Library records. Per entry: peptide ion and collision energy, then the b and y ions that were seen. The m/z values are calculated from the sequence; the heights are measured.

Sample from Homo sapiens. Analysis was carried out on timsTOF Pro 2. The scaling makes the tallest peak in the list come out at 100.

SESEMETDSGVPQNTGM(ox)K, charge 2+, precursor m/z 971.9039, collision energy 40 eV
217.082 : 100% b2
351.170 : 92% y3
433.157 : 68% b4
693.240 : 55% b6
791.372 : 53% y7
909.314 : 21% b8

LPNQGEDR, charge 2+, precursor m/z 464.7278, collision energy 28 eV
290.146 : 15% y2
419.188 : 27% y3
453.246 : 12% b4
476.210 : 48% y4
510.267 : 13% b5
604.269 : 64% y5
639.310 : 16% b6
718.311 : 100% y6
815.364 : 24% y7

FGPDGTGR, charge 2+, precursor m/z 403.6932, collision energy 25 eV
232.140 : 21% y2
302.150 : 24% b3
333.188 : 24% y3
390.210 : 75% y4
505.237 : 100% y5
602.289 : 34% y6
659.311 : 36% y7

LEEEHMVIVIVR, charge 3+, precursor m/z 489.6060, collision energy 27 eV
274.187 : 33% y2
387.271 : 32% y3
434.697 : 37% b7^2
483.799 : 100% y8^2
486.340 : 18% y4
548.321 : 37% y9^2
597.315 : 20% b10^2
599.424 : 19% y5
612.842 : 62% y10^2
638.278 : 7% b5
677.363 : 14% y11^2
698.492 : 37% y6
769.319 : 16% b6
829.533 : 44% y7
868.387 : 14% b7
966.592 : 24% y8

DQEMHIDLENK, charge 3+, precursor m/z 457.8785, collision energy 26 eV
261.156 : 69% y2
390.198 : 91% y3
434.730 : 100% y7^2
500.250 : 41% y8^2
503.282 : 34% y4
564.771 : 41% y9^2
618.309 : 72% y5
731.393 : 34% y6

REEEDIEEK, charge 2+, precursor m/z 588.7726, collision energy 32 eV
276.155 : 44% y2
405.198 : 25% y3
415.194 : 36% b3
518.282 : 39% y4
544.236 : 65% b4
633.309 : 61% y5
659.263 : 88% b5
772.347 : 79% b6
901.390 : 100% b7
1030.432 : 43% b8

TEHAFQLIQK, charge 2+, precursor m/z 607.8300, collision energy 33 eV
275.171 : 80% y2
368.156 : 52% b3
388.255 : 49% y3
439.194 : 41% b4
501.340 : 14% y4
586.262 : 14% b5
629.398 : 25% y5
714.321 : 14% b6
776.466 : 75% y6
827.405 : 64% b7
847.504 : 100% y7
940.489 : 45% b8
984.562 : 15% y8